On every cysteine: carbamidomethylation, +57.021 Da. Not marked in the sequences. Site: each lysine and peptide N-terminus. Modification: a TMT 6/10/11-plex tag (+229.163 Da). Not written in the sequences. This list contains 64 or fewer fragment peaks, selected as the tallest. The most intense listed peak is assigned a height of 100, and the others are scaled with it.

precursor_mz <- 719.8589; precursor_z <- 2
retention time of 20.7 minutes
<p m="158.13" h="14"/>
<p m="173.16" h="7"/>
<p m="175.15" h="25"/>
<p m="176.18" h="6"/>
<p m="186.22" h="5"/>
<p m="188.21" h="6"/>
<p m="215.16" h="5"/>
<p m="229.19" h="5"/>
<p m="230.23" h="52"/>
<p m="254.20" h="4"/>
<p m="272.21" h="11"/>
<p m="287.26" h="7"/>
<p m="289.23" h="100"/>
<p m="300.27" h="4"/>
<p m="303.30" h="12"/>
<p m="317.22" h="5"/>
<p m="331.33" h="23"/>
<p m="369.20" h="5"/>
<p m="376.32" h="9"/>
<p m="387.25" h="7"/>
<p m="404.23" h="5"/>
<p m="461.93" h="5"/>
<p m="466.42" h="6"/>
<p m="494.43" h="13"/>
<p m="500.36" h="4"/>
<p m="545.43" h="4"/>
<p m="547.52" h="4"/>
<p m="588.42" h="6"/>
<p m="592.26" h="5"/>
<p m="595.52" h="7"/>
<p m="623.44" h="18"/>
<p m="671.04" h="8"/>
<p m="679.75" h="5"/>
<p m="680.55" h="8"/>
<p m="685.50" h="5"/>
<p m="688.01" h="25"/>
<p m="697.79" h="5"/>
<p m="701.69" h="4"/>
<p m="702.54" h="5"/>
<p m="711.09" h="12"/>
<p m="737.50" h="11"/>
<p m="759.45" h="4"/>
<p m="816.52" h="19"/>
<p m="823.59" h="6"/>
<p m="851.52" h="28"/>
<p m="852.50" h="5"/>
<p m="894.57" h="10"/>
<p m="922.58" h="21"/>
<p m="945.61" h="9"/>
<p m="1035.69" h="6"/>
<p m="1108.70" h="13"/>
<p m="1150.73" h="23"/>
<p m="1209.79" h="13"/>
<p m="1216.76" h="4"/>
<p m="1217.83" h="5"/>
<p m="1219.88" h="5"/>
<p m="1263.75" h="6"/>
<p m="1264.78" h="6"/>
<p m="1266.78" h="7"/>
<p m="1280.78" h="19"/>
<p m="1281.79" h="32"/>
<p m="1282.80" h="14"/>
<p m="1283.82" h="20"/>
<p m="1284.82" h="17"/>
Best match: TYEGGNALDGGR
Assignment confidence: very high
PTMs: only the fixed ones; Elemental formula: C57[13C]4H96N17[15N]O22; Monoisotopic mass: 1437.7051 Da; Error: -1.3 ppm; Explained intensity: 58%; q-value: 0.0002; Order not fixed by the main ion series: none
Assigned peaks:
<p m="158.13" h="14"/> <y1-NH3>
<p m="173.16" h="7"/> <n/a>
<p m="175.15" h="25"/> <y1>
<p m="176.18" h="6"/> <n/a>
<p m="186.22" h="5"/> <n/a>
<p m="188.21" h="6"/> <n/a>
<p m="215.16" h="5"/> <y2-NH3>
<p m="229.19" h="5"/> <n/a>
<p m="230.23" h="52"/> <n/a>
<p m="254.20" h="4"/> <n/a>
<p m="272.21" h="11"/> <y3-NH3>
<p m="287.26" h="7"/> <n/a>
<p m="289.23" h="100"/> <y3>
<p m="300.27" h="4"/> <n/a>
<p m="303.30" h="12"/> <a1>
<p m="317.22" h="5"/> <n/a>
<p m="331.33" h="23"/> <b1>
<p m="369.20" h="5"/> <n/a>
<p m="376.32" h="9"/> <n/a>
<p m="387.25" h="7"/> <y4-NH3>
<p m="404.23" h="5"/> <y4>
<p m="461.93" h="5"/> <n/a>
<p m="466.42" h="6"/> <a2>
<p m="494.43" h="13"/> <b2>
<p m="500.36" h="4"/> <y5-NH3>
<p m="545.43" h="4"/> <n/a>
<p m="547.52" h="4"/> <n/a>
<p m="588.42" h="6"/> <y6>
<p m="592.26" h="5"/> <n/a>
<p m="595.52" h="7"/> <a3>
<p m="623.44" h="18"/> <b3>
<p m="671.04" h="8"/> <n/a>
<p m="679.75" h="5"/> <n/a>
<p m="680.55" h="8"/> <b4>
<p m="685.50" h="5"/> <y7-NH3>
<p m="688.01" h="25"/> <n/a>
<p m="697.79" h="5"/> <n/a>
<p m="701.69" h="4"/> <n/a>
<p m="702.54" h="5"/> <y7>
<p m="711.09" h="12"/> <parent-H2O^2>
<p m="737.50" h="11"/> <b5>
<p m="759.45" h="4"/> <y8>
<p m="816.52" h="19"/> <y9>
<p m="823.59" h="6"/> <a6>
<p m="851.52" h="28"/> <b6>
<p m="852.50" h="5"/> <b6 iso1>
<p m="894.57" h="10"/> <a7>
<p m="922.58" h="21"/> <b7>
<p m="945.61" h="9"/> <y10>
<p m="1035.69" h="6"/> <b8>
<p m="1108.70" h="13"/> <y11>
<p m="1150.73" h="23"/> <b9>
<p m="1209.79" h="13"/> <n/a>
<p m="1216.76" h="4"/> <n/a>
<p m="1217.83" h="5"/> <n/a>
<p m="1219.88" h="5"/> <n/a>
<p m="1263.75" h="6"/> <n/a>
<p m="1264.78" h="6"/> <b11>
<p m="1266.78" h="7"/> <n/a>
<p m="1280.78" h="19"/> <n/a>
<p m="1281.79" h="32"/> <n/a>
<p m="1282.80" h="14"/> <n/a>
<p m="1283.82" h="20"/> <n/a>
<p m="1284.82" h="17"/> <n/a>

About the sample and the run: organism=Homo sapiens. Proteins were cut into peptides with trypsin. Spectra from Orbitrap Fusion, fragmentation method HCD. Fragment masses are of low resolution, good to about 0.5 m/z.